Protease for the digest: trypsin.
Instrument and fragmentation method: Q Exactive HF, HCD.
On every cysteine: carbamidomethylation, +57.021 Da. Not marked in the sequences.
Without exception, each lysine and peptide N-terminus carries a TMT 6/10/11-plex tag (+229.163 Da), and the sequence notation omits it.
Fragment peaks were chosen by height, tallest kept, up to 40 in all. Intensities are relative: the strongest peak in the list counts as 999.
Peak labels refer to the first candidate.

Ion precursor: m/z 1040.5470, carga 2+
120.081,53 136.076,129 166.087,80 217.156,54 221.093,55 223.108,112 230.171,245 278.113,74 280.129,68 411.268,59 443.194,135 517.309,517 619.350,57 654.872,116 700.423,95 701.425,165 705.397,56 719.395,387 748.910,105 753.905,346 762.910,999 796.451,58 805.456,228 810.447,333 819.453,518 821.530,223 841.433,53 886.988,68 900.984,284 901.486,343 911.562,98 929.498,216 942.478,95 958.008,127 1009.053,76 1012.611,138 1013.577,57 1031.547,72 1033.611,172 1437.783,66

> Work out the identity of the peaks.
166.087 y1 | 223.108 y2 | 280.129 y3 | 443.194 y4 | 821.530 b3 | 1033.611 b5 | 619.350 b7(2+) | 654.872 b8(2+) | 1437.783 b9 | 719.395 b9(2+) | 762.910 b10(2+) | 819.453 b11(2+) | 900.984 b12(2+) | 929.498 b13(2+) | 958.008 b14(2+) | 753.905 b10-H2O(2+) | 810.447 b11-H2O(2+) | 1031.547 precursor-H2O(2+) | 221.093 YG internal | 278.113 YGG internal | 120.081 F immonium | 136.076 Y immonium | 230.171 whole tag | 901.486 b12(2+) isotope

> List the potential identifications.
SFKPDFGAESIYGGF
ID confidence: almost certain
Other possibilities: none

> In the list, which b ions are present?
b3, b5, b7, b8, b9, b10, b11, b12, b13 and b14.